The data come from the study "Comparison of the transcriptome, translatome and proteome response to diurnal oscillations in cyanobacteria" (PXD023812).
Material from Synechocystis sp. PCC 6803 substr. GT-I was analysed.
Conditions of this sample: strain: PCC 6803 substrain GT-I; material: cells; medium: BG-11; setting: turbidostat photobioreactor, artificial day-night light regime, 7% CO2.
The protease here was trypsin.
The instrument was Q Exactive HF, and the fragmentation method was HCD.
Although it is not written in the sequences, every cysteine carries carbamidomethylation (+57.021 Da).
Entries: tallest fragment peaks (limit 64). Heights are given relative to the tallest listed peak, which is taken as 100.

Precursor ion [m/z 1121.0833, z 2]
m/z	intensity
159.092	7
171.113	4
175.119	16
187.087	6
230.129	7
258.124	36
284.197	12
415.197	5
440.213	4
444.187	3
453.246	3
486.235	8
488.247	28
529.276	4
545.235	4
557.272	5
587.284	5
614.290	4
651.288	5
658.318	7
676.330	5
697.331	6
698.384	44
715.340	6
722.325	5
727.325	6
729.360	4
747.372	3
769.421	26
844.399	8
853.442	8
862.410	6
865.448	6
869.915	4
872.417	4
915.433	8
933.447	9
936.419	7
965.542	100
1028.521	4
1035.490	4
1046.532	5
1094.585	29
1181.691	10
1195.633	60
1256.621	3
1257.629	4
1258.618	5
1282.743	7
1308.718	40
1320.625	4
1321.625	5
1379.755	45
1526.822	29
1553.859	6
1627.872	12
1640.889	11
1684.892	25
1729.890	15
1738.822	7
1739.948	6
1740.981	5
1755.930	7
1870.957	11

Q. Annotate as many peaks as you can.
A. y1 +R (175.119), y4 +PTD (488.247), y6 +PL (698.384), y7 +A (769.421), y9 +PV (965.542), y10 +E (1094.585), y11 +T (1195.633), y12 +L (1308.718), y13 +A (1379.755), y14 +F (1526.822), y15 +T (1627.872), y16 +G (1684.892), y17 +A (1755.930), y18 +D (1870.957), b2 +AW (258.124), b4 +LD (486.235), b5 +A (557.272), b6 +G (614.290), b7 +T (715.340), b8 +F (862.410), b9 +A (933.447), b10 +L (1046.532), b7-H2O (697.331), b8-H2O (844.399), b9-H2O (915.433), b10-H2O (1028.521), b12-H2O (1258.618), a2 (230.129), a5 (529.276), internal VA (171.113), internal WLD (415.197), immonium W (159.092)

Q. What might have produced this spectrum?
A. AWLDAGTFALTEPVAPLPTDR [99%]